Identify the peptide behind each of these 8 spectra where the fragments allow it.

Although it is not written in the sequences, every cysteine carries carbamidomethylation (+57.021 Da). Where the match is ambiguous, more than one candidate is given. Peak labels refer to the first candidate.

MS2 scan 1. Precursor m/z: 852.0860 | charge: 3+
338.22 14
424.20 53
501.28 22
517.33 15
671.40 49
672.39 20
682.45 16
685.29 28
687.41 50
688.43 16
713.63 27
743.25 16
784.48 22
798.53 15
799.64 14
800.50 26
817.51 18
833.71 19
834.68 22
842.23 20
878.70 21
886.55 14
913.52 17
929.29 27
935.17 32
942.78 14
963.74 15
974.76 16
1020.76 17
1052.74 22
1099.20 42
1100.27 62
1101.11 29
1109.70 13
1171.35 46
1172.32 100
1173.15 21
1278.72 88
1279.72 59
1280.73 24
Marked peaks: no ion series assigned
Sequence: unidentified

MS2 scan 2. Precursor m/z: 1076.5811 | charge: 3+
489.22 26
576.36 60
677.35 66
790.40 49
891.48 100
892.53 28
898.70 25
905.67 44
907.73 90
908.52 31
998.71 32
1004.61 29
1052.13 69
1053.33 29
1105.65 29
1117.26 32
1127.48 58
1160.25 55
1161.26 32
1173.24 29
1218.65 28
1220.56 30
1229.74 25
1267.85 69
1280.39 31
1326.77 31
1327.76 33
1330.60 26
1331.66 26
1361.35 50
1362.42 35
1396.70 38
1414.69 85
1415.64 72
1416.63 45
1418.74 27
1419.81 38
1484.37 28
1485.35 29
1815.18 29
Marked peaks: 891.48 = y8; 677.35 = y6; 576.36 = y5; 1160.25 = b24-H2O 2+; 1361.35 = b28-H2O 2+; 790.40 = y7; 1326.77 = b27 2+; 1105.65 = y10; 1004.61 = y9; 892.53 = y8 isotope; 1218.65 = y11; 1484.37 = b30 2+ or y30-H2O 2+; 1331.66 = y12-NH3 isotope; 489.22 = y4; 1330.60 = y12-NH3
Sequence: LEVAGITGPVAAYSVPANIGELTLTLTSEVNK (prob. 90%)
PTMs: none; Order taken from the database: L1-E21, E29-K32

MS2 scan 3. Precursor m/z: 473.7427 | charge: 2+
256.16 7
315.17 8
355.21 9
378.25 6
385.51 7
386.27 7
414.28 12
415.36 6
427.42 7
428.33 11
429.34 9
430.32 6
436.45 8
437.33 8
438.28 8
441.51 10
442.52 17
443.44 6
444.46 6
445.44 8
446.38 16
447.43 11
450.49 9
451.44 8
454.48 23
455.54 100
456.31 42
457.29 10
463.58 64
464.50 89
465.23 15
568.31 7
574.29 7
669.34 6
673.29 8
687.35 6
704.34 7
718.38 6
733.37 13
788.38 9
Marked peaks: no ion series assigned
Sequence: not identified

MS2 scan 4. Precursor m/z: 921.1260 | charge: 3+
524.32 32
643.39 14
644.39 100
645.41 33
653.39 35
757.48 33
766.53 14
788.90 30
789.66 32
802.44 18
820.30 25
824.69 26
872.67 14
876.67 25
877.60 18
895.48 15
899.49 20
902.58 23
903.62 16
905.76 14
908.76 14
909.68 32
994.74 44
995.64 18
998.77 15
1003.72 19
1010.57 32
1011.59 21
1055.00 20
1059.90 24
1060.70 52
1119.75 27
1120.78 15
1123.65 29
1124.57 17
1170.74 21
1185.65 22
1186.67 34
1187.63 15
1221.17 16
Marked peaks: no ion series assigned
Sequence: no confident match

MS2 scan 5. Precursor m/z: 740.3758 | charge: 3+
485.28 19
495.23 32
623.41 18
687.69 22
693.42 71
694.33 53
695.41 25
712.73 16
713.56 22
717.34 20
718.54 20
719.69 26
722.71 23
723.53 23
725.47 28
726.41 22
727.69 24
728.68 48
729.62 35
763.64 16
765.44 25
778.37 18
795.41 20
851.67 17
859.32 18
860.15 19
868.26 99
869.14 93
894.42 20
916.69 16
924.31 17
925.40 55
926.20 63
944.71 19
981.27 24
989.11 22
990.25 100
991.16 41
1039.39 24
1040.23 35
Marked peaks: no ion series assigned
Sequence: no reliable match

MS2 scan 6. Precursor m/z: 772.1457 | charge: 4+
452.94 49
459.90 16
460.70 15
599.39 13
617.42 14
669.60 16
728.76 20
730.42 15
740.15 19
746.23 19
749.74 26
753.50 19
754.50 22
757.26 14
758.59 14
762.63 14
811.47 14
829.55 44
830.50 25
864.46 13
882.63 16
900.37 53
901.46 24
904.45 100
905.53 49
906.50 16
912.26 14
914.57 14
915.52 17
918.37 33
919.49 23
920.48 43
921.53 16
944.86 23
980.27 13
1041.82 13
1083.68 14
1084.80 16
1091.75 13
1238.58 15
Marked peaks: no ion series assigned
Sequence: not identified

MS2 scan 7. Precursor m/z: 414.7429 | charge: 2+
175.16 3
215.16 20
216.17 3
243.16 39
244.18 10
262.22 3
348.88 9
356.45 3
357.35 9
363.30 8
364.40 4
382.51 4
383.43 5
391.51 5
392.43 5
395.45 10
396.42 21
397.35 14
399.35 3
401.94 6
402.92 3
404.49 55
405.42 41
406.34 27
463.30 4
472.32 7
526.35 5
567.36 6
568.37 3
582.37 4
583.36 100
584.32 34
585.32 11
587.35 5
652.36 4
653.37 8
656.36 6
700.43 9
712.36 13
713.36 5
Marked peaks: 244.18 = y2; 700.43 = y6; 357.35 = y3 or b3; 567.36 = b5-H2O; 587.35 = y5
Sequence: KLDDLPK (prob. 75%)

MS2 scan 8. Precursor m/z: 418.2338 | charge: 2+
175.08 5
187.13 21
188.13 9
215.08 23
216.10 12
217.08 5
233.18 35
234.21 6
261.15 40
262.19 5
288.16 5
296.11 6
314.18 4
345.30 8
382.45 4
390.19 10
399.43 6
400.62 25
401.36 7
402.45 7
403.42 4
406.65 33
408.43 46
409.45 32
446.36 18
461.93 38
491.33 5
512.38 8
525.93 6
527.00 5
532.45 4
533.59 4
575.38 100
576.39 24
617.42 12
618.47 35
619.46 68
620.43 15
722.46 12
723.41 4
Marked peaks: 575.38 = y5; 261.15 = b2; 233.18 = a2; 576.39 = y5 isotope; 446.36 = y4; 722.46 = y6; 390.19 = b3; 345.30 = y3; 175.08 = y1; 491.33 = b4; 723.41 = y6 isotope
Sequence: IFETGLR (prob. 95%)
PTMs: none; Order taken from the database: G5-L6

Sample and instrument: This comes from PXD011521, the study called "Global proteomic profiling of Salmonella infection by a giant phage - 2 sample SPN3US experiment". Digestion: trypsin. Data were collected on LTQ Orbitrap Velos. Fragment tolerance: 0.5 m/z.